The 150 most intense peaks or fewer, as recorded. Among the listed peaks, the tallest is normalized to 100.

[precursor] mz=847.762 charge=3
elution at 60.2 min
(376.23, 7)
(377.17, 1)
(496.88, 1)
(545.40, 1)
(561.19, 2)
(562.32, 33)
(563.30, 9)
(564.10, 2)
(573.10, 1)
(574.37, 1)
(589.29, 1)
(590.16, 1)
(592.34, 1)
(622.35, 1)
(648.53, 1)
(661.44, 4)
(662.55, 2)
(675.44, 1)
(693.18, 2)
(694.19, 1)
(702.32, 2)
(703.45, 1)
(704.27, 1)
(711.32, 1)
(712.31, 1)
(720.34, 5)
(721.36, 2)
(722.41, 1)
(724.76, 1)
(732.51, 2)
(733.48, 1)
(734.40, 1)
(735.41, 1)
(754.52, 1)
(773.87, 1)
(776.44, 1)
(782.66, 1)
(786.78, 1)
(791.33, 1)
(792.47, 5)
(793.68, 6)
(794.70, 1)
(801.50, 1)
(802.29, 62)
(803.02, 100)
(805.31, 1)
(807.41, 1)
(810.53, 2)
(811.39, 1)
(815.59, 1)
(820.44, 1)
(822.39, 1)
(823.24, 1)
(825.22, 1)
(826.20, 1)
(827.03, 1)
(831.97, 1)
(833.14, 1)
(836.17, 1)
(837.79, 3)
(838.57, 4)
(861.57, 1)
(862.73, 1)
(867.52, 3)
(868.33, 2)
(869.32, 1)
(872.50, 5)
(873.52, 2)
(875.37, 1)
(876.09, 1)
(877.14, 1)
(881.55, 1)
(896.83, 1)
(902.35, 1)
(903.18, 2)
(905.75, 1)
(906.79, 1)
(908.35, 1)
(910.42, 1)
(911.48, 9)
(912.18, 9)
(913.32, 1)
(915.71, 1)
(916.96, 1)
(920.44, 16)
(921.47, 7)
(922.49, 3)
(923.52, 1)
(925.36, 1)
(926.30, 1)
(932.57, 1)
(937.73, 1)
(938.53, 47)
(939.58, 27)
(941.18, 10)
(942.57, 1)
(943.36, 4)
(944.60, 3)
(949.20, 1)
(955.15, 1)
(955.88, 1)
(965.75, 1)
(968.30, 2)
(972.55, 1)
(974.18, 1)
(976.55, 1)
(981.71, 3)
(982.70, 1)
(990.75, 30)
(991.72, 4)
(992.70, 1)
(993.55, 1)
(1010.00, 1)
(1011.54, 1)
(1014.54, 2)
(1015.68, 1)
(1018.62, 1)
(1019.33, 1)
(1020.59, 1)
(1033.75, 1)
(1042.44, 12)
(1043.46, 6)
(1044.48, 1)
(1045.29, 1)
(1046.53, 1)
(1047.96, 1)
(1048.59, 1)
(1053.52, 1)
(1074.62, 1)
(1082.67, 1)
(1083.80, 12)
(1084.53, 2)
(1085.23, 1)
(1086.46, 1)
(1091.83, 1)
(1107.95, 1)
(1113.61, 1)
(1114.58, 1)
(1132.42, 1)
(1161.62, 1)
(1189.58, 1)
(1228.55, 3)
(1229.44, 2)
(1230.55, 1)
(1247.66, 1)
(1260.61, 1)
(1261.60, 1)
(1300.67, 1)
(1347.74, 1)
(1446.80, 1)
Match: FMVQTIFAPPNTSDMEAVWK[TMT6plex]
Confidence: 90%
Modified residues: a TMT 6/10/11-plex tag on K20
Chemical formula: C114[13C]4H178N25[15N]O32S2
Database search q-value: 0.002
Organism: Homo sapiens
Precursor neutral mass: 2540.264 Da
Residues the ladder does not order: F1-I6, P9-E16
Fragment annotation:
376.23,y1
562.32,y2
661.44,y3
732.51,y4
802.29,y12^2
837.79,y13^2
911.48,y14^2
720.34,b6
867.52,b7
938.53,b8
941.18,b17^2
990.75,b18^2
1083.80,b19^2
702.32,b6-H2O
920.44,b8-H2O
1228.55,b11-H2O
377.17,y1 iso1
563.30,y2 iso1
662.55,y3 iso1
703.45,b6-H2O iso1
721.36,b6 iso1
733.48,y4 iso1
868.33,b7 iso1
939.58,b8 iso1
1229.44,b11-H2O iso1

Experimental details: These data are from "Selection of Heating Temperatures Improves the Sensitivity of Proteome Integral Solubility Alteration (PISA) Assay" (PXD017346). Sample: Homo sapiens. The sample was digested using trypsin. Mass spectrometer Orbitrap Fusion, fragmentation CID. Low-resolution MS/MS; allow 0.5 m/z on fragment masses.